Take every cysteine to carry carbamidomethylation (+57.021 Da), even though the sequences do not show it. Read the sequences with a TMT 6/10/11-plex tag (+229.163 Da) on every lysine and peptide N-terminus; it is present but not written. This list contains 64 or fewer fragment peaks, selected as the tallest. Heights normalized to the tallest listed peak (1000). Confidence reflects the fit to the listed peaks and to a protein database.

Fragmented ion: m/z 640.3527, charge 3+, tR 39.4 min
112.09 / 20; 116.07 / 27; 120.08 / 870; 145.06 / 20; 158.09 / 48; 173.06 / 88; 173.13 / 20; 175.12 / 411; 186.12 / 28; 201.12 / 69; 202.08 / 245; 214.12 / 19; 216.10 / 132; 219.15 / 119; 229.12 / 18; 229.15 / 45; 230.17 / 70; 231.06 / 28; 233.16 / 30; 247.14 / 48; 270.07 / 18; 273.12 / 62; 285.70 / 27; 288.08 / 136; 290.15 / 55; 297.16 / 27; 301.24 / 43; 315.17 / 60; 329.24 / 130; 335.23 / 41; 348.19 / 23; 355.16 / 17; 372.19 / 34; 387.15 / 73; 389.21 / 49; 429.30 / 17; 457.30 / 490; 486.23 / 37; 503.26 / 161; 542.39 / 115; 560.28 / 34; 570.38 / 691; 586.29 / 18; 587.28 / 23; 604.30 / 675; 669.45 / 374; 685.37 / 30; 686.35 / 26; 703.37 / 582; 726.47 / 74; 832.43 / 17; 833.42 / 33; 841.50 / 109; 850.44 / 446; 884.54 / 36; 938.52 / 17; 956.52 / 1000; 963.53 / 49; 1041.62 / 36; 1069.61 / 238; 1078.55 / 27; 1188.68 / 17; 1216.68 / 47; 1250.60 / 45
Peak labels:
- y1 +R, 175.12
- y2 +D, 290.15
- y3 +V, 389.21
- y4 +N, 503.26
- y5 +T, 604.30
- y6 +V, 703.37
- y7 +F, 850.44
- y8 +L, 963.53
- y9 +D, 1078.55
- y11 +GD, 1250.60
- b1 +V, 329.24
- b2 +Q, 457.30
- b3 +L, 570.38
- b4 +V, 669.45
- b5 +G, 726.47
- b6 +D, 841.50
- b7 +D, 956.52
- b8 +L, 1069.61
- b9 +F, 1216.68
- y1-NH3, 158.09
- y2-NH3, 273.12
- y3-NH3, 372.19
- y4-NH3, 486.23
- y5-H2O, 586.29
- y5-NH3, 587.28
- y6-H2O, 685.37
- y6-NH3, 686.35
- y7-H2O, 832.43
- y7-NH3, 833.42
- b7-H2O, 938.52
- a1, 301.24
- a2, 429.30
- a3, 542.39
- a8, 1041.62
- a9, 1188.68
- internal GD-CO, 145.06
- internal GD, 173.06
- internal VT-CO, 173.13
- internal NV-CO, 186.12
- internal VT, 201.12
- internal NV, 214.12
- internal TN, 216.10
- internal FV-CO, 219.15
- internal DL, 229.12
- internal DD, 231.06
- internal FV, 247.14
- internal GDD, 288.08
- internal VTN-H2O, 297.16
- internal VTN, 315.17
- internal FVT, 348.19
- internal VGDD, 387.15
- Imm-R-NH3, 112.09
- Imm-F, 120.08
- tag ion, 230.17
Candidate: VQLVGDDLFVTNVDR
Reliability: high, 99%
Theoretical neutral mass: 1918.0363 Da; Precursor error: -0.0 ppm; Intensity explained: 94%; Backbone bonds with an ion: 14 of 14; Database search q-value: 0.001; Source protein: Enolase (eno, A0AAD0YXQ1); Protein positions: 310-324; Precursor neutral mass: 1918.036 Da; Residues the ladder does not order: none

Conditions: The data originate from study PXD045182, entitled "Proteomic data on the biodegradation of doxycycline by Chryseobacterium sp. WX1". The sample derives from Chryseobacterium sp. P567. Recorded for this sample: strain: WX1; material: cells; time: 24 h; medium: doxycycline degradation medium. Proteins were proteolysed with trypsin. Acquired on Orbitrap Exploris 480 with HCD.